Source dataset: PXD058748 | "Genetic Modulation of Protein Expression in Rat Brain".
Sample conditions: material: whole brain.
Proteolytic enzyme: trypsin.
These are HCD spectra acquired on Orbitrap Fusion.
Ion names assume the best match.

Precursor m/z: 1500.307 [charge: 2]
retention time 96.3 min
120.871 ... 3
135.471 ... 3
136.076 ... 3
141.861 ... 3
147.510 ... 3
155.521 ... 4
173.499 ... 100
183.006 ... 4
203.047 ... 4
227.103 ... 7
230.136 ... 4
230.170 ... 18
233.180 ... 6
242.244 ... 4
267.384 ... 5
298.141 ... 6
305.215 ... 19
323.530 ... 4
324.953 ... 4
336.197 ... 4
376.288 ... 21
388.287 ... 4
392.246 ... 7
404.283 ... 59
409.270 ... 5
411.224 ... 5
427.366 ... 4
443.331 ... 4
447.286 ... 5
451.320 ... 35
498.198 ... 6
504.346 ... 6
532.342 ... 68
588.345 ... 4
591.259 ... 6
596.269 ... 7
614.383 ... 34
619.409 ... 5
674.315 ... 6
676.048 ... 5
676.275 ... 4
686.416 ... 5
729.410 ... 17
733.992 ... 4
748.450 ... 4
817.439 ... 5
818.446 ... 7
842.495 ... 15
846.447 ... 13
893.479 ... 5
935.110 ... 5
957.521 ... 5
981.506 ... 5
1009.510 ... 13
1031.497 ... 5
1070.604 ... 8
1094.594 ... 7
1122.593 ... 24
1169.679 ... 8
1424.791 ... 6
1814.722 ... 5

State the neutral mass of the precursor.
Neutral mass: 2998.599 Da; formula: (m/z − 1.00728) × 2.

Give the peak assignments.
m/z 532.34: b2+
m/z 404.28: b1+
m/z 451.32: y1+
m/z 614.38: y2+
m/z 1122.59: b7+
m/z 376.29: a1+
m/z 305.22: cleaved tag
m/z 729.41: y3+
m/z 842.50: y4+
m/z 1009.51: b6+
m/z 846.45: b5+
m/z 1070.60: y6+
m/z 1169.68: y7+
m/z 818.45: a5+
m/z 227.10: internal PE
m/z 1094.59: a7+
m/z 596.27: internal PSNPEA
m/z 504.35: a2+
m/z 591.26: internal PGC[+57.0215]YL
m/z 298.14: internal PEA
m/z 957.52: y5+
m/z 686.42: b4+
m/z 411.22: internal PEAI
m/z 136.08: imm(Y)

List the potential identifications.
[+304.2071]-VQPGC[+57.0215]YLPSNPEAIVLDIDYK[+304.2071]
Reliability: 99%